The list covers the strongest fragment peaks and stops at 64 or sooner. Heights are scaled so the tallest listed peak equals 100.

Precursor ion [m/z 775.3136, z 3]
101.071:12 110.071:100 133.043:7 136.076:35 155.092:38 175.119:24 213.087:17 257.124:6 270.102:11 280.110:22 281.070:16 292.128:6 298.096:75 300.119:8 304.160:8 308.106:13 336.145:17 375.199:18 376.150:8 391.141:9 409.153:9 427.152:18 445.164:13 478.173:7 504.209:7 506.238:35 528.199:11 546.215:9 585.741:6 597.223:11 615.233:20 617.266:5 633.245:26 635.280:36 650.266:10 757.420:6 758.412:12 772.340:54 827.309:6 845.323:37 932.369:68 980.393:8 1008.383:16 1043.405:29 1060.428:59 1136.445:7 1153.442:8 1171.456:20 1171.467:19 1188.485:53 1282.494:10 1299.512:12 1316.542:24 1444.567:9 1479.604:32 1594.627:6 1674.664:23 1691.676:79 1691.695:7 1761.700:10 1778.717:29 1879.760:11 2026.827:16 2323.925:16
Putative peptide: HC(+57.02)FTSPDYQQQC(+57.02)HEMAER
Assignment confidence: 0.99
Modified residues: carbamidomethylation on C2 and carbamidomethylation on C12 | Theoretical neutral mass: 2322.9205 Da | Error: -0.6 ppm | Intensity explained: 83% | Bonds covered: 16 of 17 | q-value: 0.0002 | Neutral mass: 2322.919 Da | Order not shown by the fragments: H1-C2
Fragment ions: 101.07 is imm Q; 110.07 is imm H; 133.04 is imm C(cam); 136.08 is imm Y; 175.12 is y1; 213.09 is internal PD; 257.12 is internal QQ; 270.10 is a2; 280.11 is internal C(+57.02)F-CO; 292.13 is internal YQ; 298.10 is b2; 300.12 is internal SPD; 304.16 is y2; 308.11 is internal C(+57.02)F; 375.20 is y3; 376.15 is internal PDY; 391.14 is internal C(+57.02)FT-H2O; 409.15 is internal C(+57.02)FT; 427.15 is b3-H2O; 445.16 is b3; 504.21 is internal PDYQ; 506.24 is y4; 528.20 is b4-H2O; 546.22 is b4; 585.74 is y9-H2O²⁺; 615.23 is b5-H2O; 617.27 is y5-H2O; 633.25 is b5; 635.28 is y5; 650.27 is y10-NH3²⁺; 772.34 is y6; 827.31 is b7-H2O; 845.32 is b7; 932.37 is y7; 980.39 is a8; 1008.38 is b8; 1043.41 is y8-NH3; 1060.43 is y8; 1136.45 is b9; 1171.47 is y9-NH3; 1188.49 is y9; 1299.51 is y10-NH3; 1316.54 is y10; 1479.60 is y11; 1594.63 is y12; 1674.66 is y13-NH3; 1691.70 is y13; 1761.70 is y14-NH3; 1778.72 is y14; 1879.76 is y15; 2026.83 is y16; 2323.93 is precursor

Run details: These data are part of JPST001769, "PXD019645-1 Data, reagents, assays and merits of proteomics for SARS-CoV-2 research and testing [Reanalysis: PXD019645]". Digest: trypsin. Instrument | Orbitrap Fusion Lumos.